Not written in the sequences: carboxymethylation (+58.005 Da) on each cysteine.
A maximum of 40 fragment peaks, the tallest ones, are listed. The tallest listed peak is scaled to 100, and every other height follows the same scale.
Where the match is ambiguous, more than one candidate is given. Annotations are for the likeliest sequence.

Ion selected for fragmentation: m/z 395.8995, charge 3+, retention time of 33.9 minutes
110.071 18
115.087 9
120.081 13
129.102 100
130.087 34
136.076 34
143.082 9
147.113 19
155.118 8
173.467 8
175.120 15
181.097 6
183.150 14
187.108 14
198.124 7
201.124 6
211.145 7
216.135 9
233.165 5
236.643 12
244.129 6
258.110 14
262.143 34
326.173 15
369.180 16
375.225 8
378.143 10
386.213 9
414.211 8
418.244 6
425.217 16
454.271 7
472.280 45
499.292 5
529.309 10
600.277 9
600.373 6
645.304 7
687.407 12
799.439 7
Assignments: 147.113 is y1, 262.143 is y2, 375.225 is y3, 472.280 is y4, 236.643 is y4²⁺, 600.373 is y5, 687.407 is y6, 499.292 is b5, 129.102 is y1-H2O, 130.087 is y1-NH3, 244.129 is y2-H2O, 454.271 is y4-H2O, 369.180 is b4-NH3, 258.110 is int AAD, 326.173 is int PID
Putative IDs: {"KAADLSKPIDK": 0.99}
PTMs: none
Molecular formula: C52H92N14O17
Monoisotopic mass: 1184.6765 Da
Share of listed intensity explained: 56%
Bond coverage: 6 of 10
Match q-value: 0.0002
Taxon: Homo sapiens
Order not shown by the fragments: K1-L5
Probably mixed in: RQEEGYYSR (3+, m/z 396.52): 175.120 is y1, 414.211 is b3, 425.217 is y3, 600.277 is b5, 645.304 is y5

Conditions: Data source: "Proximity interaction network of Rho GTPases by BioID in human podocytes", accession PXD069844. The sample derives from Homo sapiens. Experimental condition: material: immortalized podocytes, streptavidin pulldown; treatment: BioID bait Rac1; genotype: wild type. The peptides result from digestion with trypsin. Instrument = Orbitrap Fusion.